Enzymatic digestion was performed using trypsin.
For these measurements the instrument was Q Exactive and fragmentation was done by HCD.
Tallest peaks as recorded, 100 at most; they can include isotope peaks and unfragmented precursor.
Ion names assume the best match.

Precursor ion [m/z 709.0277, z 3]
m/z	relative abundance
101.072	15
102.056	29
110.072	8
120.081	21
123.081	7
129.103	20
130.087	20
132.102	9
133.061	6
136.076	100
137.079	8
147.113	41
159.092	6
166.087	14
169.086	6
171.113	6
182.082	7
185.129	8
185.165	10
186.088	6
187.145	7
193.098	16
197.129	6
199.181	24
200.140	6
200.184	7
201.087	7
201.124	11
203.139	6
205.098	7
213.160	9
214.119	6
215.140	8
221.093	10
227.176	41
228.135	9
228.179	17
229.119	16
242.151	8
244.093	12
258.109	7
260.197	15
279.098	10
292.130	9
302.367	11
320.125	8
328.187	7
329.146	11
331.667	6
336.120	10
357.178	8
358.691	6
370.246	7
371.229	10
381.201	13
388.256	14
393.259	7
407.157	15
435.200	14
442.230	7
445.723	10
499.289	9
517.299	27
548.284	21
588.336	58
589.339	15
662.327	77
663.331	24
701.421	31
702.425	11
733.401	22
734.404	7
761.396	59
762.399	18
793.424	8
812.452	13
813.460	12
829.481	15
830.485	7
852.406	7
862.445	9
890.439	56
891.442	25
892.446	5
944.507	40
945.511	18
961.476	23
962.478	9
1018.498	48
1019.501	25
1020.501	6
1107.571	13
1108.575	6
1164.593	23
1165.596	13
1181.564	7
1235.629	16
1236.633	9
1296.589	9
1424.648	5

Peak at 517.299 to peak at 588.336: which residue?
Between the peaks lies a gap of 71.037, matching alanine (A), for which the residue mass is 71.037.

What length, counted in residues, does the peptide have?
Residue count: 18.

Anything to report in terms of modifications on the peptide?
Negative.

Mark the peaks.
y1 +K = 147.113, y2 +I = 260.197, y3 +Q = 388.256, y4 +E = 517.299, y5 +A = 588.336, y6 +L = 701.421, y7 +Q = 829.481, y8 +D = 944.507, y9 +Y = 1107.571, y10 +G = 1164.593, y11 +A = 1235.629, b3 +RDY = 435.200, b4 +I = 548.284, b5 +N = 662.327, b5(2+) = 331.667, b6 +V = 761.396, b6(2+) = 381.201, b7 +E = 890.439, b7(2+) = 445.723, b8 +A = 961.476, b9 +G = 1018.498, b10 +Y = 1181.564, b11 +D = 1296.589, b12 +Q = 1424.648, y1-H2O = 129.103, y1-NH3 = 130.087, y3-H2O = 370.246, y3-NH3 = 371.229, y4-H2O = 499.289, y7-NH3 = 812.452, a6 = 733.401, a7 = 862.445, int LA = 185.129, int GY-CO = 193.098, int IN-CO = 200.140, int EA = 201.087, int VE-CO = 201.124, int NV = 214.119, int GY = 221.093, int IN = 228.135, int VE = 229.119, int QL = 242.151, int DQ = 244.093, int EQ = 258.109, int DY = 279.098, int AGY = 292.130, int AEQ = 329.146, int GYD = 336.120, int DQL = 357.178, int YDQ = 407.157, int QLAE = 442.230, imm. Q = 101.072, imm. E = 102.056, imm. Y = 136.076, imm. Y+i = 137.079, y5+i = 589.339, b5+i = 663.331, y6+i = 702.425, a6+i = 734.404, b6+i = 762.399, y7-NH3+i = 813.460, y7+i = 830.485, b7+i = 891.442, b7+2i = 892.446, y8+i = 945.511, b8+i = 962.478, b9+i = 1019.501, b9+2i = 1020.501, y9+i = 1108.575, y10+i = 1165.596, y11+i = 1236.633

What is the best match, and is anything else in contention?
RDYINVEAGYDQLAEQIK, probability 0.99

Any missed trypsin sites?
The chain stayed uncut after R1, which makes 1.

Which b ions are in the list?
b3, b4, b5, b6, b7, b8, b9, b10, b11 and b12.